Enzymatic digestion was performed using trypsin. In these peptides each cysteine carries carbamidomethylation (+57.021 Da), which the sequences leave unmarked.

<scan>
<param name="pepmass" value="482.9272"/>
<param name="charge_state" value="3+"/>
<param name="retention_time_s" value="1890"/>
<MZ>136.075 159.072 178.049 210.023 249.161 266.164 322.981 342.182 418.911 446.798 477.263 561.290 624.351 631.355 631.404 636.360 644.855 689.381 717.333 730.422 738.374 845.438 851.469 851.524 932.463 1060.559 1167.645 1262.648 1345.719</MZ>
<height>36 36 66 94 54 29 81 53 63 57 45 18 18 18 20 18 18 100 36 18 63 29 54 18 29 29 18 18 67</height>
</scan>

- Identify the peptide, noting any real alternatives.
  #1 TGEVSKDVSFLHK (confidence 99%)

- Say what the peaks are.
  631.36 -> y5; 644.86 -> y11++; 717.33 -> b7; 730.42 -> y6; 845.44 -> y7; 1060.56 -> y9; 1345.72 -> y12

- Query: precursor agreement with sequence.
  Theory gives m/z 482.9244; the error is then +5.7 ppm.

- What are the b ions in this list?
  b7.